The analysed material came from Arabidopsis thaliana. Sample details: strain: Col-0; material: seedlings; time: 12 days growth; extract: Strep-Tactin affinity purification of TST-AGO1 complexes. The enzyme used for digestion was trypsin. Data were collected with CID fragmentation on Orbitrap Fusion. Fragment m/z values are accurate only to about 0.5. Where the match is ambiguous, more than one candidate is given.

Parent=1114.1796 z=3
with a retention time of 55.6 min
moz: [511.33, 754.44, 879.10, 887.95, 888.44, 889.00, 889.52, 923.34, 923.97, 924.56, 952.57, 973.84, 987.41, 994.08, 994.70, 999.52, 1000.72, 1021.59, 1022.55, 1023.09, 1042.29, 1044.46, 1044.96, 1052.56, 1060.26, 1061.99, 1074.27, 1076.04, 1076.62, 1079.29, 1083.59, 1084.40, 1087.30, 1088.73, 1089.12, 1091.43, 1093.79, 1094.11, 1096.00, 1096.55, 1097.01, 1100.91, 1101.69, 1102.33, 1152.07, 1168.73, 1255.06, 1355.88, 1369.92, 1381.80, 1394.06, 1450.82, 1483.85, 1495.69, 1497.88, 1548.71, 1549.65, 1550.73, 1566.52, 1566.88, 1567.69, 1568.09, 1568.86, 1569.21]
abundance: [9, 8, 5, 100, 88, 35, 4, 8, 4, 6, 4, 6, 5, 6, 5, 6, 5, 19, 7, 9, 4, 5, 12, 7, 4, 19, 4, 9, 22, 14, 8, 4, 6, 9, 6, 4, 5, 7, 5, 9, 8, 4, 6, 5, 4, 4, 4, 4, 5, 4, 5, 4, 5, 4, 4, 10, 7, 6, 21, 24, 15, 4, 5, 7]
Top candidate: AIYEQYGEEGLNQAPPPGAGGGYPGGSDAGASFR - 90%
Mods: none
Theoretical neutral mass: 3339.5069 Da
Matched intensity: 37%
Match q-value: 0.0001
Neutral mass: 3339.517 Da
Stretches of unproven order: A1-E9, G10-L11, N12-Q13, G18-A19, P24-R34
Peak identities: 511.33 y11++ | 887.95 y20++ | 923.34 y21++ | 1021.59 y11 | 1022.55 y11 13C | 1044.96 y23++ | 1079.29 b22++ | 1083.59 b9 | 1084.40 b9 13C | 1355.88 y15 | 1483.85 y17 | 1495.69 b13 | 1548.71 b14-H2O | 1549.65 b14-H2O 13C | 1566.88 b14 | 1567.69 b14 13C